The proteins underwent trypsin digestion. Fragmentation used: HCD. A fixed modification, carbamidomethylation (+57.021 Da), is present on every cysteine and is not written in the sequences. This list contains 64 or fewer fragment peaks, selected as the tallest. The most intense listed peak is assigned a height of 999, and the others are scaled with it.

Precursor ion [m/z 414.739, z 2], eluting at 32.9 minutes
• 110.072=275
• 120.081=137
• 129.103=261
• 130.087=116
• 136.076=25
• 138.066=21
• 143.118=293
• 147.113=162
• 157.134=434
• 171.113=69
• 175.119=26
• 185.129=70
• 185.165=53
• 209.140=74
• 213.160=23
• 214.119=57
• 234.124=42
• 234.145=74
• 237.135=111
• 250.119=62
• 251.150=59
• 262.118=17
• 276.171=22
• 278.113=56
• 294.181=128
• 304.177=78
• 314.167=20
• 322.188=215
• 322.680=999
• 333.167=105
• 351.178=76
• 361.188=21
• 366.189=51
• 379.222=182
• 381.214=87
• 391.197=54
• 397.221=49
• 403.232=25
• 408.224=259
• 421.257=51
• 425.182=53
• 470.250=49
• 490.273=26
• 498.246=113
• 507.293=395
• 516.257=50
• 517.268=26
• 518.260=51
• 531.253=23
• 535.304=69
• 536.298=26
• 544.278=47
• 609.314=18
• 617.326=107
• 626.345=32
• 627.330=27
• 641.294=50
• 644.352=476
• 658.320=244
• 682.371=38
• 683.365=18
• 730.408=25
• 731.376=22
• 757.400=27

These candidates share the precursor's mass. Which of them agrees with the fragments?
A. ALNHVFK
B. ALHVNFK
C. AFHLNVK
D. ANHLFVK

ALHVNFK (B). Matched ions (b and y): 8 for A, 12 for B, 3 for C and 3 for D.

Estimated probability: 99%
Annotated peaks: 110.072 = immonium H, 120.081 = immonium F, 129.103 = y1-H2O, 130.087 = y1-NH3, 147.113 = y1, 157.134 = a2, 185.129 = b2, 209.140 = int. HV-CO, 214.119 = int. VN, 234.124 = int. NF-CO, 237.135 = int. HV, 251.150 = int. LH, 262.118 = int. NF, 276.171 = y2-H2O, 294.181 = y2, 304.177 = b3-H2O, 314.167 = y5-NH3²⁺, 322.188 = b3, 322.680 = y5²⁺, 351.178 = int. HVN, 361.188 = int. VNF, 379.222 = y6²⁺, 391.197 = y3-NH3, 408.224 = y3, 421.257 = b4, 498.246 = int. HVNF, 507.293 = y4, 535.304 = b5, 627.330 = y5-NH3, 644.352 = y5, 682.371 = b6